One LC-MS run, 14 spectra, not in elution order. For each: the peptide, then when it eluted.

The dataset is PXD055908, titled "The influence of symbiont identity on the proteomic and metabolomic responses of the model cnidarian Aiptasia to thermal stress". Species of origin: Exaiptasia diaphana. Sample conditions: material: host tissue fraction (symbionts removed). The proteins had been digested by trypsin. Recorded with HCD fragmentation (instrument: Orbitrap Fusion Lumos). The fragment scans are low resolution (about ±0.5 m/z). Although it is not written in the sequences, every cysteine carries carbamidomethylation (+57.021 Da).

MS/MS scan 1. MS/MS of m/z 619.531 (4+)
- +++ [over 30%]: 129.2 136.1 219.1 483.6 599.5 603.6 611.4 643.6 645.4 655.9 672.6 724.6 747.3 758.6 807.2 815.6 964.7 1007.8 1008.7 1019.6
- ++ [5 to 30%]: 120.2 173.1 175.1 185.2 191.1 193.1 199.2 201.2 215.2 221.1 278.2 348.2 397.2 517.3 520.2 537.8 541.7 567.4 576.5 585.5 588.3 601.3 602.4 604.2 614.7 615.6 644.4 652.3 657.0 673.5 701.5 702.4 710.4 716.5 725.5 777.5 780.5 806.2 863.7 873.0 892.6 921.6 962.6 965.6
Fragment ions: 175.1 [y1] | 716.5 [y5] | 599.5 [y9^2] | 655.9 [y10^2] | 724.6 [y11^2] | 483.6 [y11^3] | 806.2 [y12^2] | 537.8 [y12^3] | 863.7 [y13^2] | 964.7 [y15^2] | 643.6 [y15^3] | 1007.8 [y16^2] | 672.6 [y16^3] | 219.1 [b2] | 348.2 [b3] | 191.1 [a2] | 520.2 [a5] | 136.1 [imm Y]
Putative IDs:
* M(ox)AELSSDDYHLDRPLFYACR, probability 0.99
Recorded at 49.7 min

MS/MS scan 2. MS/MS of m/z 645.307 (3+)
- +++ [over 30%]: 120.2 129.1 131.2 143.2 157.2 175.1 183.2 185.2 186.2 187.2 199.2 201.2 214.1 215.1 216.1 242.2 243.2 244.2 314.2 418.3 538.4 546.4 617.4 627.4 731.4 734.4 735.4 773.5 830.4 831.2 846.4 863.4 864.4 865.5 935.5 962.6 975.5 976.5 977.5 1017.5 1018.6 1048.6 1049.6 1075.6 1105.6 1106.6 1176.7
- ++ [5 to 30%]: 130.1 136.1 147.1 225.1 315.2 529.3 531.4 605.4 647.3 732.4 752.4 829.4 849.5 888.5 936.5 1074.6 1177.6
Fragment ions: 175.1 [y1] | 418.3 [y3] | 546.4 [y4] | 617.4 [y5] | 731.4 [y6] | 846.4 [y7] | 1074.6 [y9] | 216.1 [b2] | 531.4 [b5] | 773.5 [b7] | 975.5 [b9] | 157.2 [y1-18] | 829.4 [y7-17] | 732.4 [y6 isotope]
Putative IDs:
* SKVSELESDLDNAQQDR, probability 0.99
Recorded at 39.5 min

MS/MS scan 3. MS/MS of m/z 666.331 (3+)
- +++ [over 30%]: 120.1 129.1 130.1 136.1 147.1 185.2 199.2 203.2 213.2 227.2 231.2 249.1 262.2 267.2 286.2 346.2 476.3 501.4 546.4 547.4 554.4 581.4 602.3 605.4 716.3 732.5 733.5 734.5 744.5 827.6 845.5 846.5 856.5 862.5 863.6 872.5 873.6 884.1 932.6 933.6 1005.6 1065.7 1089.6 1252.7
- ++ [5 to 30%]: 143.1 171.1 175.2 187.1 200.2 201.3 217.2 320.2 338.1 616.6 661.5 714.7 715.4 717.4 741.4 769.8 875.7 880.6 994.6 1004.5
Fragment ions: 175.2 [y1] | 262.2 [y2] | 476.3 [y4] | 605.4 [y5] | 733.5 [y6] | 862.5 [y7] | 1089.6 [y9] | 1252.7 [y10] | 769.8 [y13^2] | 827.6 [y14^2] | 884.1 [y15^2] | 231.2 [b2] | 546.4 [b5] | 715.4 [y6-18] | 213.2 [b2-18] | 1004.5 [b9-18] | 203.2 [a2] | 880.6 [a8] | 136.1 [imm Y] | 734.5 [y6 isotope]
Putative IDs:
* ETLDSAKYNLEQETLSR, probability 0.99
Recorded at 41.8 min

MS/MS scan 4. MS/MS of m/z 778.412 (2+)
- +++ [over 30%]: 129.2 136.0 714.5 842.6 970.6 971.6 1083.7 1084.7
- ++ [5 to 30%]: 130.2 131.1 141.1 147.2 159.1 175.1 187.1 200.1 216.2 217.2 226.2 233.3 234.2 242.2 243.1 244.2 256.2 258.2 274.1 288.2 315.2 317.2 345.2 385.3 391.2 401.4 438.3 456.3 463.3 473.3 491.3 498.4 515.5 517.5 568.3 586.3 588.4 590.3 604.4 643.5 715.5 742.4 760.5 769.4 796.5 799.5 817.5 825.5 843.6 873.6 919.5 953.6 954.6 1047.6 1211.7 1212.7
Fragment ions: 175.1 [y1] | 288.2 [y2] | 401.4 [y3] | 515.5 [y4] | 643.5 [y5] | 714.5 [y6] | 842.6 [y7] | 970.6 [y8] | 1083.7 [y9] | 1211.7 [y10] | 159.1 [b2] | 274.1 [b3] | 345.2 [b4] | 473.3 [b5] | 586.3 [b6] | 498.4 [y4-17] | 953.6 [y8-17] | 141.1 [b2-18] | 256.2 [b3-18] | 456.3 [b5-17] | 568.3 [b6-18] | 317.2 [a4] | 825.5 [y7-17 or b8-17] | 769.4 [p-18^2] | 715.5 [y6 isotope] | 843.6 [y7 isotope] | 954.6 [y8-17 isotope] | 971.6 [y8 isotope] | 1084.7 [y9 isotope] | 1212.7 [y10 isotope]
Putative IDs:
* GTDAQIQQAQNIIR, probability 0.99
Recorded at 38.7 min

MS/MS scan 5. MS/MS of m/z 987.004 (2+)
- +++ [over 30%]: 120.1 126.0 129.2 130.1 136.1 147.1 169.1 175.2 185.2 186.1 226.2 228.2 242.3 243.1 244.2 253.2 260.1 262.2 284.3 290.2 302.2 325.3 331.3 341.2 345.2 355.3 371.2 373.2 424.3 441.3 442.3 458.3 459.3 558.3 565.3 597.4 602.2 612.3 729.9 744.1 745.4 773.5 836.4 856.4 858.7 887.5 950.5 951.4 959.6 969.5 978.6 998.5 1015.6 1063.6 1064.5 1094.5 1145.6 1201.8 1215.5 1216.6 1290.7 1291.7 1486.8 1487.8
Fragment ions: 147.1 [y1] | 260.1 [y2] | 331.3 [y3] | 558.3 [y5] | 887.5 [y8] | 1015.6 [y9] | 1201.8 [y11] | 262.2 [b3] | 1215.5 [b11] | 129.2 [y1-18] | 242.3 [y2-18] | 441.3 [y4-18] | 120.1 [imm F] | 136.1 [imm Y] | 1216.6 [b11 isotope]
Putative IDs:
* GFGYAEFADKESLVQALK, probability 0.99
Recorded at 60.0 min

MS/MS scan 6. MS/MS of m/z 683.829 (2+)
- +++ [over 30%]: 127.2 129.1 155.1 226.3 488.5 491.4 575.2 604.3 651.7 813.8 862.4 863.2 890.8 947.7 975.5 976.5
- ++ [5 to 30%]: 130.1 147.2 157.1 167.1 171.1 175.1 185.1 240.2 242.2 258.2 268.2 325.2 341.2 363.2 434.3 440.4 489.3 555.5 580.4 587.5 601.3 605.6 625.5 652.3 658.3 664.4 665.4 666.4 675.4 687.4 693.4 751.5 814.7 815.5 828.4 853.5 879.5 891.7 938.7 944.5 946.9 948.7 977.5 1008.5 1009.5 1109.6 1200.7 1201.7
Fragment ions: 147.2 [y1] | 363.2 [y3] | 434.3 [y4] | 491.4 [y5] | 604.3 [y6] | 751.5 [y7] | 879.5 [y8] | 440.4 [y8^2] | 1008.5 [y9] | 1109.6 [y10] | 555.5 [y10^2] | 157.1 [b2] | 258.2 [b3] | 488.5 [b5] | 240.2 [b3-18] | 341.2 [b4-18] | 129.1 [a2] | 1009.5 [y9 isotope]
Putative IDs:
* VGTTEQM(ox)LGASEK, probability 0.99
Recorded at 16.7 min

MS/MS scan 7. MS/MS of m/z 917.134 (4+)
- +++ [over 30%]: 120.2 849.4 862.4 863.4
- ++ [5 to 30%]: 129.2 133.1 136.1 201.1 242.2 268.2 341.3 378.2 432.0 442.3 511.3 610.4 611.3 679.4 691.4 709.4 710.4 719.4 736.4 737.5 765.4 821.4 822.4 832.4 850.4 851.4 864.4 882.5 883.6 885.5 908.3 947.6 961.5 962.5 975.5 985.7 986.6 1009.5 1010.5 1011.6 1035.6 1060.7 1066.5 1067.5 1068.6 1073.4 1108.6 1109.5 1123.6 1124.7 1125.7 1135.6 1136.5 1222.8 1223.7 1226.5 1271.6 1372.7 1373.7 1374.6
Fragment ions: 341.3 [y3] | 442.3 [y4] | 765.4 [y6] | 862.4 [y7] | 432.0 [y7^2] | 961.5 [y8] | 1108.6 [y9] | 1271.6 [y10] | 1372.7 [y11] | 242.2 [b2] | 679.4 [b5] | 849.4 [b7] | 1009.5 [b8] | 1066.5 [b9] | 1226.5 [b10] | 882.5 [b14^2] | 832.4 [b7-17] | 821.4 [a7] | 736.4 [b6 or y12^2] | 120.2 [imm F] | 136.1 [imm Y] | 850.4 [b7 isotope] | 863.4 [y7 isotope] | 962.5 [y8 isotope] | 1109.5 [y9 isotope]
Putative IDs:
* (ac)-AQWNHGLCGCFDDCGTCLVTYFVPCYTHGK, probability 0.99
Recorded at 71.1 min

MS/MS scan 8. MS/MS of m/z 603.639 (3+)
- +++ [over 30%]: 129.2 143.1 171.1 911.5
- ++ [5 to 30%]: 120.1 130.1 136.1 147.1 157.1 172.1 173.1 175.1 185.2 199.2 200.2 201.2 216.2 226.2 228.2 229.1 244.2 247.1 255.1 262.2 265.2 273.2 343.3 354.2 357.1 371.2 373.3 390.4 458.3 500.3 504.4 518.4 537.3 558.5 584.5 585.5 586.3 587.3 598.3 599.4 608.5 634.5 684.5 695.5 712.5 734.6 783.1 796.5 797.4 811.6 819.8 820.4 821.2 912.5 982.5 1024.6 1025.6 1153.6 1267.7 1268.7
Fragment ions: 147.1 [y1] | 262.2 [y2] | 390.4 [y3] | 537.3 [y4] | 608.5 [y5] | 695.5 [y6] | 796.5 [y7] | 911.5 [y8] | 1024.6 [y9] | 1153.6 [y10] | 1267.7 [y11] | 634.5 [y11^2] | 734.6 [y13^2] | 819.8 [y15^2] | 171.1 [b2] | 228.2 [b3] | 129.2 [y1-18] | 244.2 [y2-18] | 373.3 [y3-17] | 143.1 [a2] | 120.1 [imm F] | 797.4 [y7 isotope] | 912.5 [y8 isotope] | 1025.6 [y9 isotope] | 1268.7 [y11 isotope]
Putative IDs:
* GLGNTVNEIDTSAFKDK, probability 0.99
Recorded at 42.1 min

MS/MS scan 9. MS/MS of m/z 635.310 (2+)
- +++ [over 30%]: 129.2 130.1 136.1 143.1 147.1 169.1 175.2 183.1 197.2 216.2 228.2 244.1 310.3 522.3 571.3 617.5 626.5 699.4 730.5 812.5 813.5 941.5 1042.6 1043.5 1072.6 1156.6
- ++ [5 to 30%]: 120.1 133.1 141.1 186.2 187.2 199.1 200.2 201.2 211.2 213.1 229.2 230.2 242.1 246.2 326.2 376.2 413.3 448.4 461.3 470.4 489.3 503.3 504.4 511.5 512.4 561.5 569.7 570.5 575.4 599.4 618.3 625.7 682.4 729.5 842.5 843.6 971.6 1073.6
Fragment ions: 147.1 [y1] | 310.3 [y2] | 470.4 [y3] | 571.3 [y4] | 699.4 [y5] | 812.5 [y6] | 941.5 [y7] | 1042.6 [y8] | 1156.6 [y9] | 228.2 [b2] | 129.2 [y1-18] | 211.2 [b2-17] | 200.2 [a2] | 682.4 [b6-17 or y5-17] | 626.5 [p-18^2] | 136.1 [imm Y] | 813.5 [y6 isotope] | 1043.5 [y8 isotope]
Putative IDs:
* INTELQTCYK, probability 0.99
Recorded at 26.7 min

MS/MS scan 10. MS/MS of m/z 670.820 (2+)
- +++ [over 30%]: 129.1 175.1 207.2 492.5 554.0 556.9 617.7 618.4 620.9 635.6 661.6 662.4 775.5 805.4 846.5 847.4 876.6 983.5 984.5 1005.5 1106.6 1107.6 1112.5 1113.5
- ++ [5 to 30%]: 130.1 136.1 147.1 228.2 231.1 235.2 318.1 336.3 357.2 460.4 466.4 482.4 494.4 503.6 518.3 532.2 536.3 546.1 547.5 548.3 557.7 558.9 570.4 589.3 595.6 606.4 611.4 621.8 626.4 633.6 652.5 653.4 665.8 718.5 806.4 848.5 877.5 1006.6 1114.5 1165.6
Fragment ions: 147.1 [y1] | 460.4 [y4] | 589.3 [y5] | 718.5 [y6] | 805.4 [y7] | 876.6 [y8] | 1005.5 [y9] | 503.6 [y9^2] | 1106.6 [y10] | 554.0 [y10^2] | 635.6 [y11^2] | 235.2 [b2] | 336.3 [b3] | 536.3 [b5] | 129.1 [y1-18] | 318.1 [b3-18] | 518.3 [b5-18] | 207.2 [a2] | 661.6 [p-18^2] | 136.1 [imm Y] | 806.4 [y7 isotope] | 877.5 [y8 isotope] | 1006.6 [y9 isotope] | 1107.6 [y10 isotope]
Putative IDs:
* AYTEASEEGQKK, probability 0.99
Recorded at 10.8 min

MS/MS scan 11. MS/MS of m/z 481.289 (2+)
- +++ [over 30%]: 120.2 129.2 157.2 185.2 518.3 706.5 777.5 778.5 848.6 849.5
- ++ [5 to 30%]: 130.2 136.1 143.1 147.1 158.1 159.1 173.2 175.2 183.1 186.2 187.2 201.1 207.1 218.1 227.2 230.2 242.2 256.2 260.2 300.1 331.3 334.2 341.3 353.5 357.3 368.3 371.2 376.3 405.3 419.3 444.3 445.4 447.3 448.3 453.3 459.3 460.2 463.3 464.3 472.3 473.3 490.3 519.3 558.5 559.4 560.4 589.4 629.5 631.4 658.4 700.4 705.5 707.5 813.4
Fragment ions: 147.1 [y1] | 260.2 [y2] | 331.3 [y3] | 444.3 [y4] | 559.4 [y5] | 706.5 [y6] | 777.5 [y7] | 848.6 [y8] | 185.2 [b2] | 256.2 [b3] | 518.3 [b5] | 631.4 [b6] | 129.2 [y1-18] | 157.2 [a2] | 472.3 [p-18^2] | 120.2 [imm F] | 519.3 [b5 isotope] | 707.5 [y6 isotope] | 778.5 [y7 isotope] | 849.5 [y8 isotope]
Putative IDs:
* LAAFDLALK, probability 0.99
Recorded at 53.0 min

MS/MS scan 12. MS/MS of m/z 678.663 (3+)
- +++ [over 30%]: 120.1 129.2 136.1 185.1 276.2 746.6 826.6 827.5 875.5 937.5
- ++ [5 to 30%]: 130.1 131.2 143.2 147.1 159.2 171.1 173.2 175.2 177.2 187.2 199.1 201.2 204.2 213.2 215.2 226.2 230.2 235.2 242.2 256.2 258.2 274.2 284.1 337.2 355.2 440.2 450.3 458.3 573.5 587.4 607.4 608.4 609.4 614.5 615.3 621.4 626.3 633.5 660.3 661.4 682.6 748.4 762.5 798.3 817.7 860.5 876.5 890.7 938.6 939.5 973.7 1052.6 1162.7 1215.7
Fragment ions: 147.1 [y1] | 204.2 [y2] | 450.3 [y4] | 937.5 [y9] | 1162.7 [y11] | 682.6 [y13^2] | 762.5 [y14^2] | 798.3 [y15^2] | 826.6 [y16^2] | 284.1 [b3] | 440.2 [b5] | 626.3 [b13^2] | 129.2 [y1-18] | 187.2 [y2-17] | 256.2 [a3 or b6^2] | 120.1 [imm F] | 938.6 [y9 isotope]
Putative IDs:
* (pyro)-QATVGACNSPKPGAFDFVGK, probability 0.99
Recorded at 51.3 min

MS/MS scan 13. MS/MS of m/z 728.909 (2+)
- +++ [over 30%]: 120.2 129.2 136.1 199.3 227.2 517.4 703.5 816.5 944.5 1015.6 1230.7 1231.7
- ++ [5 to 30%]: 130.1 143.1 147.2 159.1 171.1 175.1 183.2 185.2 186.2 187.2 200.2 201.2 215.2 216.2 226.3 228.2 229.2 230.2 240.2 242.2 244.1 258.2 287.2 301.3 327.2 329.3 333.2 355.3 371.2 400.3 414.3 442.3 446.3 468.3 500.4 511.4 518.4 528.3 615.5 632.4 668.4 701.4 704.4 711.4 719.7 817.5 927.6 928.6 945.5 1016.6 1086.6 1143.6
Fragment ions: 175.1 [y1] | 333.2 [y3] | 446.3 [y4] | 517.4 [y5] | 632.4 [y6] | 703.5 [y7] | 816.5 [y8] | 944.5 [y9] | 1015.6 [y10] | 1086.6 [y11] | 1143.6 [y12] | 1230.7 [y13] | 227.2 [b2] | 371.2 [b4] | 442.3 [b5] | 258.2 [y2-18] | 500.4 [y5-17] | 927.6 [y9-17] | 199.3 [a2] | 414.3 [a5] | 518.4 [y5 isotope] | 704.4 [y7 isotope] | 817.5 [y8 isotope] | 945.5 [y9 isotope] | 1016.6 [y10 isotope] | 1231.7 [y13 isotope]
Putative IDs:
* IISGAAQLADALGTR, probability 0.99
Recorded at 54.4 min

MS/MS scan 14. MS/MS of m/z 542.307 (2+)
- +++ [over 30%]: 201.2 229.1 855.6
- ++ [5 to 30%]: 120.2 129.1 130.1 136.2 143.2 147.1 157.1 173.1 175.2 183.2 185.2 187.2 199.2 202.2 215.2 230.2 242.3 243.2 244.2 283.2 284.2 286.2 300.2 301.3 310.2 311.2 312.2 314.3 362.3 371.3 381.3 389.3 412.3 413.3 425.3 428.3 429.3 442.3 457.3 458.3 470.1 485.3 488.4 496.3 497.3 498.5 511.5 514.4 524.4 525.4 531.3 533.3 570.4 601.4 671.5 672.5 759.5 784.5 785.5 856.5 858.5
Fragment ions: 147.1 [y1] | 310.2 [y2] | 457.3 [y3] | 570.4 [y4] | 671.5 [y5] | 784.5 [y6] | 855.6 [y7] | 428.3 [y7^2] | 229.1 [b2] | 300.2 [b3] | 413.3 [b4] | 514.4 [b5] | 129.1 [y1-18] | 496.3 [b5-18] | 201.2 [a2] | 120.2 [imm F] | 136.2 [imm Y] | 458.3 [y3 isotope] | 672.5 [y5 isotope] | 785.5 [y6 isotope] | 856.5 [y7 isotope]
Putative IDs:
* DLALTLFYK, probability 0.99
Recorded at 64.8 min